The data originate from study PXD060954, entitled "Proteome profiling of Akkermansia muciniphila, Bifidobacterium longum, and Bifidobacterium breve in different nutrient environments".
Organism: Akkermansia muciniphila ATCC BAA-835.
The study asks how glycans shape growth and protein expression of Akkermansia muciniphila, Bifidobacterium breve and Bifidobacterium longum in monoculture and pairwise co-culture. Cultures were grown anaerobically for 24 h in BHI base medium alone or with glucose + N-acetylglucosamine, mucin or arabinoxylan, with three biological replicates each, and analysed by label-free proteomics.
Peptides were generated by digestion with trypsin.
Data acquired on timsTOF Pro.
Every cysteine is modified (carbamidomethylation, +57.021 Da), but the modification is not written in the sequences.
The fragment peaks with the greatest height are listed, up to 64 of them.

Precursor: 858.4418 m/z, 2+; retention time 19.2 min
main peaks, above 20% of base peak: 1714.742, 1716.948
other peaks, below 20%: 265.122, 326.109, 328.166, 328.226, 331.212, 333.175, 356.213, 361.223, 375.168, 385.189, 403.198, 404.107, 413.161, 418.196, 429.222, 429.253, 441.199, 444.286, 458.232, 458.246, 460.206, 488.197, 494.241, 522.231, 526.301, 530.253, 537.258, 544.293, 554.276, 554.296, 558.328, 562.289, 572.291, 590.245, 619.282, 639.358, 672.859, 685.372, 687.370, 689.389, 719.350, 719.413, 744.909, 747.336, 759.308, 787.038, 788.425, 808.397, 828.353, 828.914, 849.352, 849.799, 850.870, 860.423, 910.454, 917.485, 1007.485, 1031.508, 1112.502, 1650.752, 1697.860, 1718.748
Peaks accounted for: 1031.51 y10; 572.29 b5; 441.20 b4-H2O; 554.28 b5-H2O; 788.43 y8; 444.29 y4; 685.37 b6; 672.86 y13++; 331.21 y3; 687.37 y7; 558.33 y6; 544.29 a5; 910.45 b8-H2O
Rank 1: EIESIIDQTEGGIVGR
Chance of being right: 0.99
Modified residues: none
Theoretical neutral mass: 1714.8737 Da
Error: -2.7 ppm
Explained intensity: 17%
Backbone bonds with an ion: 8 of 15
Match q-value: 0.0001
Protein: Glycosyl transferase group 1 (Amuc_2083, B2UPC1)
Protein positions: 81-96
Protein's organism: Akkermansia muciniphila
Neutral mass: 1714.869 Da
Order not shown by the fragments: E1-E3, S4-I5, D7-Q8, V14-R16